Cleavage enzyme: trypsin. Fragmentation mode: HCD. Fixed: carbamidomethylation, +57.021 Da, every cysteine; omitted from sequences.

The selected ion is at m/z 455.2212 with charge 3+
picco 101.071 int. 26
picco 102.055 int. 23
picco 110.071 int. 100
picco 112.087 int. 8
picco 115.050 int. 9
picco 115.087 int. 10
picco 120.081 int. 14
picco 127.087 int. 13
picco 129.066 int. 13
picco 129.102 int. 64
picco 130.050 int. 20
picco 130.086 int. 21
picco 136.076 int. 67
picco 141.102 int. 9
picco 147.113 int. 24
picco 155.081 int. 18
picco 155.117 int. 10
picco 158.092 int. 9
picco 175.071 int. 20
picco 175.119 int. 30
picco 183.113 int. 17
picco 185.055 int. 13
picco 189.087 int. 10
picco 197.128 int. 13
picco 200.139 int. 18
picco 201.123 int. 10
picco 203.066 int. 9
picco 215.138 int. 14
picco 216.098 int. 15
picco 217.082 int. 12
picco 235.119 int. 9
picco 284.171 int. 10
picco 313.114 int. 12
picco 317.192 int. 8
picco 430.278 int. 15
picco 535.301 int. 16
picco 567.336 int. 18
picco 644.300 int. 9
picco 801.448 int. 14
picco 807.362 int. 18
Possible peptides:
- LDSQIYGDHTSK (prob. 0.90)
Precursor error: +0.2 ppm; Matched intensity: 44%; Backbone bonds with an ion: 3 of 11; Measured neutral mass: 1362.642 Da
Ions assigned: 101.071 (Q immonium); 110.071 (H immonium); 129.102 (y1-H2O+); 130.086 (y1-NH3+); 136.076 (Y immonium); 147.113 (y1+); 201.123 (a2+); 644.300 (y6+); 807.362 (y7+)